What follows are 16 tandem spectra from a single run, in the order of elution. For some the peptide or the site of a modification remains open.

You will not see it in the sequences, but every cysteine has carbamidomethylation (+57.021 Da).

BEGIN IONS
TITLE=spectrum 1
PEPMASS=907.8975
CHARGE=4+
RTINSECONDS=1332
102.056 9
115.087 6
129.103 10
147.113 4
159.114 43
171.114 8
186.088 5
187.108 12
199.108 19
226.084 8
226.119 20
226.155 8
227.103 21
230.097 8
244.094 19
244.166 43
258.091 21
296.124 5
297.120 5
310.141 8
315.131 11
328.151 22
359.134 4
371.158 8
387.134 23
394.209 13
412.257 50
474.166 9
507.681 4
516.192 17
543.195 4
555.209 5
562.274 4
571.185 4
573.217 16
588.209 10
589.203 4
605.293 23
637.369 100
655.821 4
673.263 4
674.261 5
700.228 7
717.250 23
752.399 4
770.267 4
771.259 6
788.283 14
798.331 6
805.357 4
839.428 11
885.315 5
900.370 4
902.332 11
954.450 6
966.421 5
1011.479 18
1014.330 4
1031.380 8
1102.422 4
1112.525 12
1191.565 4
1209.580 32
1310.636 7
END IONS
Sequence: SVPCESNEANEANEANKTM(ox)PETPTGDSDPQPAPK
Confidence in the match: 0.90
Also possible: n/a
Monoisotopic mass: 3627.5577 Da
Taxon: Homo sapiens
Peak assignments: y(6)+ at 637.369 | y(4)+ at 412.257 | y(2)+ at 244.166 | a(2)+ at 159.114 | y(12)+ at 1209.580 | y(12)++ at 605.293 | PCESNE internal at 717.250 | PCE internal at 387.134 | PET internal at 328.151 | PC internal at 258.091 | PE internal at 227.103 | PQ internal at 226.119 | NE internal at 244.094 | TP internal at 199.108 | y(10)+ at 1011.479 | PTGDSD internal at 573.217 | PQPA internal at 394.209 | y(11)+ at 1112.525 | b(2)+ at 187.108 | NEA internal at 315.131 | y(8)+ at 839.428 | y(1)-H2O+ at 129.103 | PCESN internal at 588.209 | PCES internal at 474.166 | immonium E at 102.056 | PET-H2O internal at 310.141 | PTGD internal at 371.158 | PC-CO internal at 230.097 | NE-H2O internal at 226.084 | y(2)-H2O+ at 226.155 | TP-CO internal at 171.114 | y(13)+ at 1310.636 | y(9)+ at 954.450 | NEA-H2O internal at 297.120 | AN internal at 186.088 | y(7)+ at 752.399 | y(12)-H2O+ at 1191.565 | y(13)++ at 655.821 | y(1)+ at 147.113

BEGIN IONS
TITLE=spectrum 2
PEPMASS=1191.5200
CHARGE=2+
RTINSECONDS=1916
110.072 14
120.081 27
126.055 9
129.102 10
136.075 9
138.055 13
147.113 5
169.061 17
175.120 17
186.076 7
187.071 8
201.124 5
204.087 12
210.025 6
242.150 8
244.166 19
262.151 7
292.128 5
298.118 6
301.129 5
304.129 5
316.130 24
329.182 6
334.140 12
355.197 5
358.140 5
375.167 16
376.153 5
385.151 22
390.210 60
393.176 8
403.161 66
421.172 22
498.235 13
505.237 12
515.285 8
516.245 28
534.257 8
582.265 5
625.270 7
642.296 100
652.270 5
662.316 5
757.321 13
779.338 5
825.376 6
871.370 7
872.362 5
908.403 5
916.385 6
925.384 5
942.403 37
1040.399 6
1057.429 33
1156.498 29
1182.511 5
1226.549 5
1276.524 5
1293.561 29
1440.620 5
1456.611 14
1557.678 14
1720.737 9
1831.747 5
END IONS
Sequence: (ac)-GSFSIQYTYHVDANDHDQSR
Confidence in the match: 0.99
Also possible: n/a
Monoisotopic mass: 2381.0309 Da
Taxon: Homo sapiens
Peak assignments: y(5)+ at 642.296 | b(4)-H2O+ at 403.161 | y(3)+ at 390.210 | y(8)+ at 942.403 | y(9)+ at 1057.429 | y(10)+ at 1156.498 | y(11)+ at 1293.561 | b(5)-H2O+ at 516.245 | immonium F at 120.081 | b(3)-H2O+ at 316.130 | b(4)+ at 421.172 | y(1)+ at 175.120 | b(2)-H2O+ at 169.061 | y(13)+ at 1557.678 | immonium H at 110.072 | y(12)+ at 1456.611 | y(6)+ at 757.321 | y(4)+ at 505.237 | b(3)+ at 334.140 | immonium Y at 136.075 | y(14)+ at 1720.737 | b(2)+ at 187.071 | a(4)+ at 393.176 | b(5)+ at 534.257 | IQ internal at 242.150 | y(7)+ at 871.370 | y(5)-NH3+ at 625.270 | y(2)+ at 262.151 | b(7)+ at 825.376 | y(15)-NH3++ at 916.385 | y(9)-NH3+ at 1040.399 | SIQ internal at 329.182 | YH internal at 301.129 | prec-H2O++ at 1182.511 | b(6)+ at 662.316 | SI internal at 201.124 | y(15)-NH3+ at 1831.747 | y(11)-NH3+ at 1276.524 | y(13)++ at 779.338 | b(10)+ at 1226.549 | QY internal at 292.128 | y(8)-NH3+ at 925.384

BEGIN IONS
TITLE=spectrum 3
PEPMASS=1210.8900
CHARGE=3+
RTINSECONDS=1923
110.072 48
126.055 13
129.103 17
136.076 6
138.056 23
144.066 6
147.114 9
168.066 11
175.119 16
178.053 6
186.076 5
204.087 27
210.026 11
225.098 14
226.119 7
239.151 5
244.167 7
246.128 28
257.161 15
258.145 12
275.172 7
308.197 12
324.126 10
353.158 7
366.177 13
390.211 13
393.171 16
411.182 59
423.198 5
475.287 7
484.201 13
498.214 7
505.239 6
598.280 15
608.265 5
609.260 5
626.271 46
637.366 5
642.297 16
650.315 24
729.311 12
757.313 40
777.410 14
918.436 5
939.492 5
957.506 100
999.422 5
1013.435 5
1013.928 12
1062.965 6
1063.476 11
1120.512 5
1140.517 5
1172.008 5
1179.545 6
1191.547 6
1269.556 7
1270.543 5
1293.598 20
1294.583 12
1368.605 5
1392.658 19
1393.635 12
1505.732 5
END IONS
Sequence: CIHSGAMPQNYQDSLGHEVIVNNQCSTNSLQK isolated at M+1
Confidence in the match: 0.90
Also possible: n/a
Monoisotopic mass: 3628.6457 Da
Taxon: Homo sapiens
Peak assignments: b(3)+ at 411.182 | immonium H at 110.072 | b(6)+ at 626.271 | b(7)+ at 757.313 | a(2)+ at 246.128 | y(11)+ at 1293.598 | y(12)+ at 1392.658 | y(1)-H2O+ at 129.103 | b(3)-H2O+ at 393.171 | a(6)+ at 598.280 | y(2)-H2O+ at 257.161 | HS internal at 225.098 | y(7)+ at 777.410 | HEV internal at 366.177 | y(2)-NH3+ at 258.145 | b(18)++ iso1 at 1013.928 | b(19)++ iso1 at 1063.476 | y(1)+ at 147.114 | y(2)+ at 275.172 | y(4)+ at 475.287 | PQ internal at 226.119 | HSGA internal at 353.158 | b(4)+ at 498.214 | y(10)+ at 1179.545 | immonium Y at 136.076 | b(19)++ at 1062.965 | GHEV internal at 423.198 | y(13)+ at 1505.732 | b(6)-H2O+ at 608.265 | b(18)++ at 1013.435

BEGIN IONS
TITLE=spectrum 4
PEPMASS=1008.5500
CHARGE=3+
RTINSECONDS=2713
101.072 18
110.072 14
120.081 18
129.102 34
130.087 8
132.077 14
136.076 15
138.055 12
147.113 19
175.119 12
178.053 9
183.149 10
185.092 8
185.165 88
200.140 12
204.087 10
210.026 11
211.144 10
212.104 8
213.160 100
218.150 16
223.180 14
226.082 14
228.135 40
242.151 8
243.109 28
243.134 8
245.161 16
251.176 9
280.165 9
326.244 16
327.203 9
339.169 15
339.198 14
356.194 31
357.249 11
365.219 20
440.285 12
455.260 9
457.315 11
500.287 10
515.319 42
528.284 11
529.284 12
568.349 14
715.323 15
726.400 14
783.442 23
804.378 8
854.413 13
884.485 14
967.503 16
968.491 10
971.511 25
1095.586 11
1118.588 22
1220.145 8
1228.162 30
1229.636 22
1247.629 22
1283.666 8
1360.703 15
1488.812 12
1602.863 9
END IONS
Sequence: LVLNQPLQSYHQLKLEFSTGPNPSIAK isolated at M+1
Confidence in the match: 0.90
Also possible: n/a
Monoisotopic mass: 3021.6288 Da
Taxon: Homo sapiens
Peak assignments: b(2)+ at 213.160 | a(2)+ at 185.165 | y(5)+ at 515.319 | LN internal at 228.135 | y(1)-H2O+ at 129.102 | LNQ internal at 356.194 | y(22)++ at 1228.162 | NQ internal at 243.109 | y(10)+ at 971.511 | y(8)+ at 783.442 | y(12)-H2O+ at 1229.636 | y(11)+ at 1118.588 | y(12)+ at 1247.629 | y(1)+ at 147.113 | immonium Q at 101.072 | immonium F at 120.081 | b(3)+ at 326.244 | y(2)+ at 218.150 | y(13)+ at 1360.703 | immonium Y at 136.076 | y(9)+ at 884.485 | b(5)+ at 568.349 | immonium H at 110.072 | b(4)+ at 440.285 | y(14)+ at 1488.812 | y(2)-H2O+ at 200.140 | PL internal at 211.144 | PL-CO internal at 183.149 | VLN internal at 327.203 | VLNQ internal at 455.260 | PS internal at 185.092 | LE internal at 243.134 | PN internal at 212.104 | y(23)-NH3++ at 1283.666 | LQ internal at 242.151 | y(1)-NH3+ at 130.087

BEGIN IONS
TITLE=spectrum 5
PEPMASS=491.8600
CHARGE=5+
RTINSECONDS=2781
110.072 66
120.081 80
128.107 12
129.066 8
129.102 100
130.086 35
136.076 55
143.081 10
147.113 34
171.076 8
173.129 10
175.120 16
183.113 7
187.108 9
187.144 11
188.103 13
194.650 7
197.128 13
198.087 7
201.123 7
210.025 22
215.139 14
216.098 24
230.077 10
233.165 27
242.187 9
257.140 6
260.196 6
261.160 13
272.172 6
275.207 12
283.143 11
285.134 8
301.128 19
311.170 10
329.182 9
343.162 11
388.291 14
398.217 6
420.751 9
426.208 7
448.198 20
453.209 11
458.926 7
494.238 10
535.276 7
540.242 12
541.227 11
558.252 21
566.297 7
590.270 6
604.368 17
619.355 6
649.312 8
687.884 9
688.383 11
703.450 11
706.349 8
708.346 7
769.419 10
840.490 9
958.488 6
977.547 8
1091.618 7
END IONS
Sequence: NTLNDVLFYHFLHHVTDLKK isolated at M+1
Confidence in the match: 0.75
Also possible: NTLN(deam)DVLFYHFLHHVTDLKK - 0.15
Taxon: Homo sapiens
Peak assignments for the leading candidate: y(1)-H2O+ at 129.102 | immonium F at 120.081 | immonium H at 110.072 | immonium Y at 136.076 | y(1)-NH3+ at 130.086 | y(1)+ at 147.113 | LF-CO internal at 233.165 | b(2)+ at 216.098 | b(5)+ at 558.252 | FYH internal at 448.198 | YH internal at 301.128 | y(5)+ at 604.368 | y(3)+ at 388.291 | TL internal at 215.139 | TL-H2O internal at 197.128 | LF internal at 261.160 | a(2)+ at 188.103 | b(5)-H2O+ at 540.242 | y(2)+ at 275.207 | HVTD internal at 453.209 | y(11)++ iso1 at 688.383 | TL-CO internal at 187.144 | b(5)-NH3+ at 541.227 | LND internal at 343.162 | b(3)-H2O+ at 311.170 | ND internal at 230.077 | y(12)++ at 769.419 | VT-CO internal at 173.129 | y(7)++ at 420.751 | LK internal at 242.187 | b(3)+ at 329.182 | y(11)++ at 687.884 | y(7)+ at 840.490 | HF internal at 285.134 | y(8)+ at 977.547 | VT internal at 201.123 | VT-H2O internal at 183.113 | y(11)+++ at 458.926 | HFLH internal at 535.276 | b(2)-H2O+ at 198.087 | y(3)++ at 194.650 | HF-CO internal at 257.140 | HFL internal at 398.217 | y(10)++ at 619.355

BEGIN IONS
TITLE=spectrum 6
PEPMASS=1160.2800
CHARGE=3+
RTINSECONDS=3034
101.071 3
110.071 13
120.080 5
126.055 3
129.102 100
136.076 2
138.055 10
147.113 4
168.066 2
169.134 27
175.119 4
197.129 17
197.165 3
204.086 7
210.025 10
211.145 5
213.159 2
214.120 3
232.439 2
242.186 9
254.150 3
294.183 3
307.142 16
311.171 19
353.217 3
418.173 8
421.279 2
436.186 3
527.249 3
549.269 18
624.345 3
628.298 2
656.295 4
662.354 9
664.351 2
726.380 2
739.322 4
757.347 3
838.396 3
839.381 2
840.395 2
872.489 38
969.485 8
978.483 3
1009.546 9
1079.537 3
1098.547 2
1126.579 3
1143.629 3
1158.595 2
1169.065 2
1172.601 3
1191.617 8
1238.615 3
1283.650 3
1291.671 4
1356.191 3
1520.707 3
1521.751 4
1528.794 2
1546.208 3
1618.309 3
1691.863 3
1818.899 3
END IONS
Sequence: LKPVNSEETVLQALHQYN(deam)LQYHPLILECK
Confidence in the match: 0.35
Also possible: LKPVNSEETVLQ(deam)ALHQYNLQYHPLILECK - 0.25; LKPVNSEETVLQALHQYNLQ(deam)YHPLILECK - 0.20; something else - 0.20
Taxon: Homo sapiens
Peak assignments for the leading candidate: y(1)-H2O+ at 129.102 | y(7)+ at 872.489 | PVN internal at 311.171 | y(4)+ at 549.269 | y(2)+ at 307.142 | immonium H at 110.071 | b(2)+ at 242.186 | y(5)+ at 662.354 | y(8)+ at 1009.546 | y(19)++ at 1191.617 | y(3)-H2O+ at 418.173 | b(4)-NH3++ at 211.145 | y(1)+ at 147.113 | y(21)++ at 1291.671 | y(3)+ at 436.186 | y(9)+ at 1172.601 | PVNSE internal at 527.249 | immonium Q at 101.071 | y(10)-NH3+ at 1283.650 | y(13)+ at 1691.863 | y(22)++ at 1356.191 | y(12)+ at 1528.794 | PLILEC internal at 726.380 | b(4)-NH3+ at 421.279 | immonium Y at 136.076

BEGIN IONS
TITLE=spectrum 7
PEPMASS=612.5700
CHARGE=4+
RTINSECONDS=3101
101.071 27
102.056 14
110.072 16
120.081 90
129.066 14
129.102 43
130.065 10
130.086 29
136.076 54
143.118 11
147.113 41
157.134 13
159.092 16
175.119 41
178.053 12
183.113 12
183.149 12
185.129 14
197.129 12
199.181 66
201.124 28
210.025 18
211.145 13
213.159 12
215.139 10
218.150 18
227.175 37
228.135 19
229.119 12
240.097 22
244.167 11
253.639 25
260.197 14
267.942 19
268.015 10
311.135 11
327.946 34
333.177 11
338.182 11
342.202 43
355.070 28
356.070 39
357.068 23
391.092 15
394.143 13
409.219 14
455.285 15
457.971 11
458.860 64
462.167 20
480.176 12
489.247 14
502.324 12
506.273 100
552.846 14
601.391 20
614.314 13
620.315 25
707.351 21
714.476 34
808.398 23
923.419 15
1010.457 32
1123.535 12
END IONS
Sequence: ILDINSQVQQALLSDTSNPAYR isolated at M+1
Confidence in the match: 0.85
Also possible: something else - 0.15
Monoisotopic mass: 2445.2500 Da
Taxon: Homo sapiens
Peak assignments: y(4)+ at 506.273 | a(2)+ at 199.181 | immonium Y at 136.076 | b(3)+ at 342.202 | y(1)+ at 175.119 | b(2)+ at 227.175 | y(9)+ at 1010.457 | immonium Q at 101.071 | y(4)++ at 253.639 | y(5)+ at 620.315 | y(7)+ at 808.398 | y(6)+ at 707.351 | b(4)+ at 455.285 | y(8)+ at 923.419 | y(3)+ at 409.219 | y(4)-NH3+ at 489.247 | y(10)+ at 1123.535 | y(2)+ at 338.182

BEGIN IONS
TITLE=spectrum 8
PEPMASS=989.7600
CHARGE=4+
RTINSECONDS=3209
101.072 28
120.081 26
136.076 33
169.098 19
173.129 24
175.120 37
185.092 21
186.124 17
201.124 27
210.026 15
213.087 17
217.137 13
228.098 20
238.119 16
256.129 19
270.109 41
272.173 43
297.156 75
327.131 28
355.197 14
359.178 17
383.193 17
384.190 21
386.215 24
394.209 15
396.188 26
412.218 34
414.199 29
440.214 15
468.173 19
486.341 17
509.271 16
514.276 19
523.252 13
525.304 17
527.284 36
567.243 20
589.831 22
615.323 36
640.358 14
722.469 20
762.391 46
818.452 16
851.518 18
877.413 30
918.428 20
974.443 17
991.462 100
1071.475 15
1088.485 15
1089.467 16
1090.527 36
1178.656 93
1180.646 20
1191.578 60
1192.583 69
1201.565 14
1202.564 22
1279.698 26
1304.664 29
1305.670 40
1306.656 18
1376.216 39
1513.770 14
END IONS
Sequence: LSVSSALYSPAQPSLQALHAYQESFTPTEEHVLVVR isolated at M+1
Confidence in the match: 0.50
Also possible: LSVSSALYSPAQ(deam)PSLQALHAYQESFTPTEEHVLVVR - 0.10; something else - 0.40
Peak assignments for the leading candidate: y(10)+ at 1178.656 | PAQ internal at 297.156 | y(24)++ at 1376.216 | y(1)+ at 175.120 | b(6)-H2O+ at 527.284 | immonium Y at 136.076 | immonium Q at 101.072 | b(2)+ at 201.124 | y(11)+ at 1279.698 | immonium F at 120.081 | a(2)+ at 173.129 | y(10)++ at 589.831 | SPAQ internal at 384.190 | y(6)+ at 722.469 | SPA internal at 256.129 | y(7)+ at 851.518 | y(4)+ at 486.341 | SPA-H2O internal at 238.119 | PAQP internal at 394.209 | y(11)++ at 640.358

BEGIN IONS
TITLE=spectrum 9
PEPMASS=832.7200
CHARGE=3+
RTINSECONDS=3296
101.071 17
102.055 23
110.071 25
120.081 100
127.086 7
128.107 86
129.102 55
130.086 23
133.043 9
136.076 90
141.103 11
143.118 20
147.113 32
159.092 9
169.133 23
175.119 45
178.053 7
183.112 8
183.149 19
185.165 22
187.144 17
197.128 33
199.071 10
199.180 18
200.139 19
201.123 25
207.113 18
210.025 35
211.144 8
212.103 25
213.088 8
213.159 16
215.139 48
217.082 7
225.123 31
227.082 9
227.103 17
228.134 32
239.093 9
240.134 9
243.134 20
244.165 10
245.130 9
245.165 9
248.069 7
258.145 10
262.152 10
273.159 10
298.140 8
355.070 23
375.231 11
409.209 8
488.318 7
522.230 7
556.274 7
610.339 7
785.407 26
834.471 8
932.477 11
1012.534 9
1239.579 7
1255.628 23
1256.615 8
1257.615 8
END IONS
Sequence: (ac)-LSSCDSFTSTINELNHCLSLR
Confidence in the match: 0.90
Also possible: n/a
Monoisotopic mass: 2495.1421 Da
Taxon: Homo sapiens
Peak assignments: immonium F at 120.081 | a(1)+ at 128.107 | a(2)+ at 215.139 | y(1)+ at 175.119 | b(2)-H2O+ at 225.123 | y(6)+ at 785.407 | immonium H at 110.071 | immonium E at 102.055 | y(10)+ at 1255.628 | b(2)+ at 243.134 | y(3)+ at 375.231 | immonium C(cam) at 133.043 | y(8)+ at 1012.534 | y(4)+ at 488.318

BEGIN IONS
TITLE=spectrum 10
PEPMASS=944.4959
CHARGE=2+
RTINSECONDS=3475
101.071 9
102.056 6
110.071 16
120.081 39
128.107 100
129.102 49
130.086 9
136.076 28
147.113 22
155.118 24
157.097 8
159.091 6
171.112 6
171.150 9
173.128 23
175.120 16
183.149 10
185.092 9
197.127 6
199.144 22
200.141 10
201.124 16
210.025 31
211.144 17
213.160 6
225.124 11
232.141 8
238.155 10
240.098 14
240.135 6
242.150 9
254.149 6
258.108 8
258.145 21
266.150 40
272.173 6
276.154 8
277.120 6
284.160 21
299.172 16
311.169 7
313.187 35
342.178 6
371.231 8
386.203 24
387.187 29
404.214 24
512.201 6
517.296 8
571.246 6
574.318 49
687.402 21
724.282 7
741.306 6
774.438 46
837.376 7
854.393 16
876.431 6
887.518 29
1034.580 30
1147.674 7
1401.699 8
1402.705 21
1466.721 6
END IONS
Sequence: (ac)-IQDNNNLFLSLGLQEK
Confidence in the match: 0.99
Also possible: n/a
Monoisotopic mass: 1886.9738 Da
Taxon: Homo sapiens
Peak assignments: a(1)+ at 128.107 | y(5)+ at 574.318 | y(1)-H2O+ at 129.102 | y(7)+ at 774.438 | b(2)-H2O+ at 266.150 | immonium F at 120.081 | y(9)+ at 1034.580 | y(3)-NH3+ at 387.187 | y(8)+ at 887.518 | y(3)-H2O+ at 386.203 | y(3)+ at 404.214 | LS-CO internal at 173.128 | y(1)+ at 147.113 | y(6)+ at 687.402 | b(2)+ at 284.160 | y(2)-H2O+ at 258.145 | LS internal at 201.124 | b(7)+ at 854.393 | GLQ internal at 299.172 | QE-H2O internal at 240.098 | immonium Q at 101.071 | y(1)-NH3+ at 130.086 | LQ internal at 242.150 | y(2)+ at 276.154 | QE internal at 258.108 | y(4)+ at 517.296 | LSLG internal at 371.231 | b(7)-NH3+ at 837.376 | b(6)-NH3+ at 724.282 | y(10)+ at 1147.674 | LG internal at 171.112 | b(6)+ at 741.306 | NNL internal at 342.178 | immonium E at 102.056

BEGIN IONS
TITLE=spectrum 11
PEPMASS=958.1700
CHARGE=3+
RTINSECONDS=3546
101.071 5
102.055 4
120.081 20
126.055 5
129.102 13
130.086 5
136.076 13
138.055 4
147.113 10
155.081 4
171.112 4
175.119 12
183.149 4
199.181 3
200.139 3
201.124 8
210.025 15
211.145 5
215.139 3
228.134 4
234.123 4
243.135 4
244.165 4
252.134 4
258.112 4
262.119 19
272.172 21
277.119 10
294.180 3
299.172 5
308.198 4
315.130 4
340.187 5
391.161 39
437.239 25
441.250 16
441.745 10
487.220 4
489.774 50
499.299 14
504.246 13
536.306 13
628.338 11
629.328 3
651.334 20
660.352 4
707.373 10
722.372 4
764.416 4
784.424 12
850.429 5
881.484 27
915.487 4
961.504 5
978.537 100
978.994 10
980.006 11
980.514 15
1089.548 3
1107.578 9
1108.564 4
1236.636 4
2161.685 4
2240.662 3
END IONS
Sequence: NFEILGQLPPLEVDAQEPPGVENIPR isolated at M+1
Confidence in the match: 0.90
Also possible: n/a
Monoisotopic mass: 2870.4814 Da
Taxon: Homo sapiens
Peak assignments: y(9)+ at 978.537 | y(9)++ at 489.774 | b(3)+ at 391.161 | y(8)+ at 881.484 | PPLE internal at 437.239 | y(2)+ at 272.172 | immonium F at 120.081 | PPLEVD internal at 651.334 | b(2)+ at 262.119 | y(8)++ at 441.250 | y(4)+ at 499.299 | b(4)+ at 504.246 | PPLEV internal at 536.306 | y(7)+ at 784.424 | y(1)+ at 175.119 | y(5)+ at 628.338 | FE internal at 277.119 | y(10)+ at 1107.578 | y(9)-NH3+ at 961.504 | LGQ internal at 299.172 | PLE internal at 340.187 | immonium Q at 101.071 | LP internal at 211.145 | LPP internal at 308.198 | EI internal at 243.135 | PG internal at 155.081 | b(8)+ at 915.487 | LP-CO internal at 183.149 | b(4)-NH3+ at 487.220 | LG internal at 171.112 | PPG internal at 252.134 | DAQ internal at 315.130 | immonium E at 102.055 | NI internal at 228.134 | a(2)+ at 234.123 | NI-CO internal at 200.139 | EI-CO internal at 215.139

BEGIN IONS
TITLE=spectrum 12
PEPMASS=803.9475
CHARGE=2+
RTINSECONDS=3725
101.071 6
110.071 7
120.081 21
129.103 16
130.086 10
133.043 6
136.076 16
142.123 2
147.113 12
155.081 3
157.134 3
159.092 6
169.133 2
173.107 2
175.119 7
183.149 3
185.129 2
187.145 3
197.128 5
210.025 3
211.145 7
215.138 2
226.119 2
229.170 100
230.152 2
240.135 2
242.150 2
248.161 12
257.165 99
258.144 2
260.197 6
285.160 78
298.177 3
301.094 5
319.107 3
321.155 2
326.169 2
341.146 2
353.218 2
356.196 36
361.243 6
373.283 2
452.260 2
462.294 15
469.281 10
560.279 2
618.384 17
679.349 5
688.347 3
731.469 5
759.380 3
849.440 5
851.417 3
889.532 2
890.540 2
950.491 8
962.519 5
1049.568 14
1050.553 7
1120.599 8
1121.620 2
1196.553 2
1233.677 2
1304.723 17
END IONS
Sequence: (ac)-FLALACSALGVTITK
Confidence in the match: 0.99
Also possible: n/a
Monoisotopic mass: 1605.8800 Da
Peak assignments: b(2)-H2O+ at 285.160 | b(3)-H2O+ at 356.196 | immonium F at 120.081 | y(13)+ at 1304.723 | y(6)+ at 618.384 | y(1)-H2O+ at 129.103 | y(4)+ at 462.294 | y(10)+ at 1049.568 | y(2)+ at 248.161 | y(1)+ at 147.113 | b(4)-H2O+ at 469.281 | y(1)-NH3+ at 130.086 | y(11)+ at 1120.599 | immonium C(cam) at 133.043 | y(3)+ at 361.243 | TI-H2O internal at 197.128 | y(7)+ at 731.469 | ACS-H2O internal at 301.094 | TI-CO internal at 187.145 | LA-CO internal at 157.134 | ACS internal at 319.107 | y(9)+ iso1 at 890.540 | TI internal at 215.138 | y(9)+ at 889.532 | y(12)+ at 1233.677 | ALG internal at 242.150 | GVT-H2O internal at 240.135 | y(2)-H2O+ at 230.152 | GVT internal at 258.144 | LA internal at 185.129

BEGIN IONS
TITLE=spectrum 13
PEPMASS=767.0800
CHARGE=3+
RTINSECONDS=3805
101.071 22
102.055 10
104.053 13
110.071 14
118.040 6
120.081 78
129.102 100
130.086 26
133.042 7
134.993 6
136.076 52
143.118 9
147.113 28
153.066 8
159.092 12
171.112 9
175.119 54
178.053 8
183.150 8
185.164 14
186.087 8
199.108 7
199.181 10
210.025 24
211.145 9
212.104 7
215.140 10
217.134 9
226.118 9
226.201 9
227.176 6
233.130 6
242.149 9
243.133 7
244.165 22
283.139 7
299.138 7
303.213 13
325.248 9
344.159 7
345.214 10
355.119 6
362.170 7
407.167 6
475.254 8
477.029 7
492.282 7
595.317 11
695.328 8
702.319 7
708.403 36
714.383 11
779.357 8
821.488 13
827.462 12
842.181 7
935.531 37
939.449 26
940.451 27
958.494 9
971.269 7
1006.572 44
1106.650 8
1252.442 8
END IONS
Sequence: Q(deam)IKPYTLMSMVANLLYEKR
Confidence in the match: 0.75
Also possible: QIKPYTLMSMVANLLYEKR isolated at M+1 - 0.15
Taxon: Homo sapiens
Peak assignments for the leading candidate: y(1)+ at 175.119 | immonium Y at 136.076 | y(8)+ at 1006.572 | y(7)+ at 935.531 | y(5)+ at 708.403 | y(6)+ at 821.488 | y(2)+ at 303.213 | immonium M at 104.053 | b(7)-H2O+ at 827.462 | b(6)-H2O+ at 714.383 | y(4)+ at 595.317 | a(1)+ at 102.055 | a(2)+ at 215.140 | b(8)-H2O+ at 958.494 | PYTL internal at 475.254 | PYT internal at 362.170 | PYT-H2O internal at 344.159 | b(2)+ at 243.133

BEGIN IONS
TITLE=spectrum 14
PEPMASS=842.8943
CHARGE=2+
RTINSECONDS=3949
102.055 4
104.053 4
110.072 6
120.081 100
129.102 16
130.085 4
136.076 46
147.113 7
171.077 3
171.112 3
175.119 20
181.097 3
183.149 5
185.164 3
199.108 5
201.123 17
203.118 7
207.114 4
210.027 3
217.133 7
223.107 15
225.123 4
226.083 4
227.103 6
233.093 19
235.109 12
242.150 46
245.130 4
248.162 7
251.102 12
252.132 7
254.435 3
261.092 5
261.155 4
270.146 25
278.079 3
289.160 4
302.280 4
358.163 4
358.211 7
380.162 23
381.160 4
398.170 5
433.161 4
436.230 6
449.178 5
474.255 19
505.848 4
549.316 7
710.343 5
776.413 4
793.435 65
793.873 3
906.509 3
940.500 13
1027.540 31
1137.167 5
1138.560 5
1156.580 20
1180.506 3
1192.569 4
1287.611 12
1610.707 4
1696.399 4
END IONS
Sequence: YSFMESFPFLFNR
Confidence in the match: 0.99
Also possible: n/a
Monoisotopic mass: 1683.7755 Da
Taxon: Homo sapiens
Peak assignments: immonium F at 120.081 | y(6)+ at 793.435 | immonium Y at 136.076 | y(8)+ at 1027.540 | b(3)-H2O+ at 380.162 | y(1)+ at 175.119 | y(9)+ at 1156.580 | b(2)-H2O+ at 233.093 | a(2)+ at 223.107 | y(7)+ at 940.500 | SF internal at 235.109 | b(2)+ at 251.102 | y(10)+ at 1287.611 | y(4)+ at 549.316 | PFL internal at 358.211 | FP-CO internal at 217.133 | y(3)+ at 436.230 | b(3)+ at 398.170 | y(9)-H2O+ at 1138.560 | ME internal at 261.092 | immonium E at 102.055 | y(6)-NH3+ at 776.413 | FP internal at 245.130 | SF-CO internal at 207.114 | immonium M at 104.053 | y(2)+ at 289.160

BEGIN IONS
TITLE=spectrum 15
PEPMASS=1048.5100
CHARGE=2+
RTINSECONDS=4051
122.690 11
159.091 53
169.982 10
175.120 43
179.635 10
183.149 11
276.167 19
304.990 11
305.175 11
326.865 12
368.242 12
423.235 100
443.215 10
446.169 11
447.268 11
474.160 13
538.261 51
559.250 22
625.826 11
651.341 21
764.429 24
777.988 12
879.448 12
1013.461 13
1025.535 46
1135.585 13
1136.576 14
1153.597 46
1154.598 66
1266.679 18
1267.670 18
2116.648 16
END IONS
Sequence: LDDGWN(deam)QIQFNLLDFTR
Confidence in the match: 0.70
Also possible: LDDGWNQ(deam)IQFNLLDFTR - 0.20; LDDGWNQIQFNLLDFTR isolated at M+1 - 0.05
Taxon: Homo sapiens
Peak assignments for the leading candidate: y(3)+ at 423.235 | y(9)+ iso1 at 1154.598 | immonium W at 159.091 | y(4)+ at 538.261 | y(9)+ at 1153.597 | y(8)+ at 1025.535 | y(1)+ at 175.120 | y(6)+ at 764.429 | y(5)+ at 651.341 | y(2)+ at 276.167 | y(10)+ at 1266.679 | y(9)-NH3+ at 1136.576 | DDGW internal at 474.160 | y(9)-H2O+ at 1135.585

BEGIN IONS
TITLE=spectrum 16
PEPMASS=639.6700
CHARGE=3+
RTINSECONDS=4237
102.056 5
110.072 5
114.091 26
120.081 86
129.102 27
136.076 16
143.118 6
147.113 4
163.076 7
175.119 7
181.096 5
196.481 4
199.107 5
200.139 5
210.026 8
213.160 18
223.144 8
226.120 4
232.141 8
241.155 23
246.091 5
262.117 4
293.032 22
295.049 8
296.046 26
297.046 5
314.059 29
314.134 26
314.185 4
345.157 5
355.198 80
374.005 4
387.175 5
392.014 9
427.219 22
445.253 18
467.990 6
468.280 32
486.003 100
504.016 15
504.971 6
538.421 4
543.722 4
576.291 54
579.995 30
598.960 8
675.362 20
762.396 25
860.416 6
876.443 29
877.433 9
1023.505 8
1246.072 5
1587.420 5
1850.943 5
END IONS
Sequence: (ac)-VVNLPTDLFNSVMNVGR
Confidence in the match: 0.99
Also possible: n/a
Monoisotopic mass: 1915.9826 Da
Peak assignments: immonium F at 120.081 | b(3)+ at 355.198 | y(5)+ at 576.291 | b(4)+ at 468.280 | y(8)+ at 876.443 | PTD internal at 314.134 | a(1)+ at 114.091 | y(7)+ at 762.396 | b(2)+ at 241.155 | LPTD internal at 427.219 | y(6)+ at 675.362 | a(2)+ at 213.160 | y(4)+ at 445.253 | y(9)+ at 1023.505 | b(2)-H2O+ at 223.144 | y(2)+ at 232.141 | y(1)+ at 175.119 | MN internal at 246.091 | VMN internal at 345.157 | PT internal at 199.107 | PT-H2O internal at 181.096 | y(3)-NH3+ at 314.185 | FN internal at 262.117

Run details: The sample was taken from Homo sapiens. Protease: trypsin. The fragmentation method was HCD.